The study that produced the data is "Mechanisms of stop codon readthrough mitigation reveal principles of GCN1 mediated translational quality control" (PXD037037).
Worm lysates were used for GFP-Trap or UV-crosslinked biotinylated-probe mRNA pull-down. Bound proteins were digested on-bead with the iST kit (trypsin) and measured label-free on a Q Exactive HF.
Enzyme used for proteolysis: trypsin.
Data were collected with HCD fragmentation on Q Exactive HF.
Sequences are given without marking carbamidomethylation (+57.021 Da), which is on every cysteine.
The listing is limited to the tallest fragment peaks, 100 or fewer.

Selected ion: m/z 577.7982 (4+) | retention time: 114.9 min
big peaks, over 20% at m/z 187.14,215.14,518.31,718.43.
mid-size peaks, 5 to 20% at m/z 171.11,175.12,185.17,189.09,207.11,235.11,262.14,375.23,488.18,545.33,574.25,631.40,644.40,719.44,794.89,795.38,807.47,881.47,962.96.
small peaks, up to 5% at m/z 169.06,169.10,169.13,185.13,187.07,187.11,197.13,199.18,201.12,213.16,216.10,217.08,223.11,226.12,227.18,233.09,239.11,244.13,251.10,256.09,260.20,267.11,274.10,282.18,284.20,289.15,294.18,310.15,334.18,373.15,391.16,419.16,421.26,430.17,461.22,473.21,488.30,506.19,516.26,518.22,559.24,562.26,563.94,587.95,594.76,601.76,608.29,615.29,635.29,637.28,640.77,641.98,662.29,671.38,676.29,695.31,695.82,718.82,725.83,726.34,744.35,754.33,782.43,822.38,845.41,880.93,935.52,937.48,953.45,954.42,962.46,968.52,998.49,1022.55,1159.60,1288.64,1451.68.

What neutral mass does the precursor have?
2307.164 Da, from (m/z − 1.00728) × 4.

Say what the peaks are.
{"187.14": "a2", "197.13": "b2-H2O", "215.14": "b2", "244.13": "y2-H2O", "262.14": "y2", "284.20": "internal LVA", "310.15": "internal ATH", "334.18": "internal VAY", "375.23": "y3", "430.17": "internal HYE", "473.21": "internal YATH", "488.30": "y4", "545.33": "y5", "563.94": "y14+++", "641.98": "y16+++", "644.40": "y6", "794.89": "y13++", "807.47": "y7", "845.41": "y14++", "880.93": "y15++", "935.52": "y8", "953.45": "y16-H2O++", "962.46": "y16++", "962.96": "y16++ iso1", "1022.55": "y9", "1159.60": "y10", "1288.64": "y11"}

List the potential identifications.
* TLVAYATHYEHSQYVGLLDK, confident, 99%